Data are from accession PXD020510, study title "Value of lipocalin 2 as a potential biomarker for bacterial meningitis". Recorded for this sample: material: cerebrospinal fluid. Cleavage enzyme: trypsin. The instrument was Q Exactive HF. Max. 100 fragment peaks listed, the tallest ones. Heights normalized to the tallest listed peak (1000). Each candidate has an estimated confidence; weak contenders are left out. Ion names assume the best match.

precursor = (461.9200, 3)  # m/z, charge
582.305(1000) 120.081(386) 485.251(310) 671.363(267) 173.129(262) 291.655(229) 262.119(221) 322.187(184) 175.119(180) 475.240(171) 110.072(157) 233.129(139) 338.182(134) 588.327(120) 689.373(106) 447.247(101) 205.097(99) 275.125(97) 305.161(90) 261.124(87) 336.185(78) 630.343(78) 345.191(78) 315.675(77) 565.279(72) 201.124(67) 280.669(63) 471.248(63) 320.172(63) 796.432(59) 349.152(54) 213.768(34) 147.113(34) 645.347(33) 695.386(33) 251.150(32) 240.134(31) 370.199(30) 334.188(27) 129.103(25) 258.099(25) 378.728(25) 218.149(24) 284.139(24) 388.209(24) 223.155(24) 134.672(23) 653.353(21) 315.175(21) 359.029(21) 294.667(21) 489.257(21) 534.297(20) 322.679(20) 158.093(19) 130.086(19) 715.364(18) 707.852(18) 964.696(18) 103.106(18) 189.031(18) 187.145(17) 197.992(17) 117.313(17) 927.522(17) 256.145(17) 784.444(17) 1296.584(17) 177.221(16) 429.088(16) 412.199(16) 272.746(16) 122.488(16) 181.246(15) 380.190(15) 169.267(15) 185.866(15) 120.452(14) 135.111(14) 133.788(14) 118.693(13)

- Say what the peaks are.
  y4 (582.305), imm F (120.081), y3 (485.251), b6-18 (671.363), a2 (173.129), y4^2 (291.655), y2 (322.187), y1 (175.119), b4 (475.240), imm H (110.072), internal PY-28 (233.129), b3 (338.182), b5 (588.327), b6 (689.373), a4 (447.247), internal HH (275.125), y2-17 (305.161), internal PY (261.124), b6-18^2 (336.185), b6^2 (345.191), y4-17 (565.279), b2 (201.124), b3-18 (320.172), y6 (796.432), y5 (695.386), internal LH (251.150), internal LHH (388.209), internal LH-28 (223.155), b5^2 (294.667), internal HHLT (489.257), y1-17 (158.093), b7-18 (784.444)

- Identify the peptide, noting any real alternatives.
  SLHHLTIPYFR
ID confidence: high